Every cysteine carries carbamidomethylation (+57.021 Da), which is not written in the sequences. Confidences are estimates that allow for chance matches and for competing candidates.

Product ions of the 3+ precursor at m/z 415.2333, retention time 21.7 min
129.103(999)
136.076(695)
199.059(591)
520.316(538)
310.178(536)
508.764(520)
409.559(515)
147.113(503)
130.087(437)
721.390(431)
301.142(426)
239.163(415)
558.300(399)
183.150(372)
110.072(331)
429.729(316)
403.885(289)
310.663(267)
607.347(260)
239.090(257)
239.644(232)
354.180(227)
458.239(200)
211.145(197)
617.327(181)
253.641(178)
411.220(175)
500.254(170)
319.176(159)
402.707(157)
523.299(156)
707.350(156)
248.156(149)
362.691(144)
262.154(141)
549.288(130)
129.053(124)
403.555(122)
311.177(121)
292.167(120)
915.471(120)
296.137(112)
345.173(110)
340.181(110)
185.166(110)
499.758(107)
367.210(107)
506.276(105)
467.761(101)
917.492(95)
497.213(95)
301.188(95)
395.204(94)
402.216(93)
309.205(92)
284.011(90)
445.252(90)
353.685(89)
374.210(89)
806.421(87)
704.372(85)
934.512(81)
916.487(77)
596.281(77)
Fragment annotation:
129.103,y1-H2O
136.076,Imm-Y
520.316,y4
310.178,y2
508.764,y9(2+)
409.559,p-NH3(3+)
147.113,y1
130.087,y1-NH3
721.390,y6
558.300,y10(2+)
110.072,Imm-H
429.729,y7(2+)
310.663,b6-NH3(2+)
607.347,y5
354.180,b7-NH3(2+)
458.239,y8(2+)
211.145,b2-NH3
253.641,b5-NH3(2+)
411.220,b8(2+)
500.254,y9-NH3(2+)
319.176,b6(2+)
402.707,b8-NH3(2+)
523.299,b5
707.350,b7-NH3
362.691,b7(2+)
262.154,b5(2+)
549.288,b10(2+)
292.167,y2-H2O
915.471,y8
296.137,internal TGH
499.758,y9-H2O(2+)
506.276,b5-NH3
467.761,b9(2+)
917.492,b9-NH3
395.204,internal VTGH
402.216,b8-H2O(2+)
353.685,b7-H2O(2+)
374.210,internal PLY
704.372,y6-NH3
934.512,b9
Candidate peptides:
#1 KVTGHNSPLYK 0.99
Formula: C56H90N16O16
Precursor error: +4.8 ppm
Share of listed intensity explained: 70%
Cleavages seen: 10 of 10

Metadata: The sample under study is from Homo sapiens. The technique used to fragment the peptides was HCD.